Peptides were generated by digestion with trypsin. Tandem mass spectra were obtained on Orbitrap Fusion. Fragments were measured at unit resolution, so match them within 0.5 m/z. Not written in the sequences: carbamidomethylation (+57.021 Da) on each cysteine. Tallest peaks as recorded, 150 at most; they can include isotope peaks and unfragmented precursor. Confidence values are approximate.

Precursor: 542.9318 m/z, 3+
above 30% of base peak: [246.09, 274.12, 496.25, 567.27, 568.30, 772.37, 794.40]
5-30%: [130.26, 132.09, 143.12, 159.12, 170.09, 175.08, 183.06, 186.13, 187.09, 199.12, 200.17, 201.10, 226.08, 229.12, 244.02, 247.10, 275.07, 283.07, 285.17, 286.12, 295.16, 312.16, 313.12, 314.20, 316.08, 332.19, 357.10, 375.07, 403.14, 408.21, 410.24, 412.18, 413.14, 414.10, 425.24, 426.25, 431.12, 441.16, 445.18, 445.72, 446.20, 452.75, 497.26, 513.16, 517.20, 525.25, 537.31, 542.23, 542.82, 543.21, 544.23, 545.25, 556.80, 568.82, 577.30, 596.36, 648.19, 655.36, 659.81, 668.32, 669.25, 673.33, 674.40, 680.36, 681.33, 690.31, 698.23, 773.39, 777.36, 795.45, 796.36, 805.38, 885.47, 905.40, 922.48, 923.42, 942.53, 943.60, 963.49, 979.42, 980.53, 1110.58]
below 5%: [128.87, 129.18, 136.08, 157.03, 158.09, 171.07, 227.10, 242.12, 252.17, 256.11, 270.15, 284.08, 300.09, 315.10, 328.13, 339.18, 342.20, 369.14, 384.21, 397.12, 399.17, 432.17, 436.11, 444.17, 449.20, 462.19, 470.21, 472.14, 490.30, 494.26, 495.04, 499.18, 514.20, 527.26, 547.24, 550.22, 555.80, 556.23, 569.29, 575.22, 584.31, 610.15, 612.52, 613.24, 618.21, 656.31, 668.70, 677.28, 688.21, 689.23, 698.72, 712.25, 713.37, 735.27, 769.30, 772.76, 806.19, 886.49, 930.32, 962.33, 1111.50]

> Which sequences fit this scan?
  SWENMGQNLAALHR (confidence 0.99)

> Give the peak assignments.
[(567.27, "y5"), (246.09, "a2"), (496.25, "y4"), (794.40, "y7"), (274.12, "b2"), (568.30, "y5 isotope"), (680.36, "y6"), (425.24, "y3"), (795.45, "y7 isotope"), (979.42, "y9"), (312.16, "y2"), (175.08, "y1"), (980.53, "y9 isotope"), (159.12, "imm(W)"), (681.33, "y6 isotope"), (497.26, "y4 isotope"), (295.16, "y2-NH3"), (1110.58, "y10"), (517.20, "b4"), (922.48, "y8"), (403.14, "b3"), (426.25, "y3 isotope"), (648.19, "b5"), (375.07, "a3"), (499.18, "b4-H2O"), (1111.50, "y10 isotope"), (256.11, "b2-H2O")]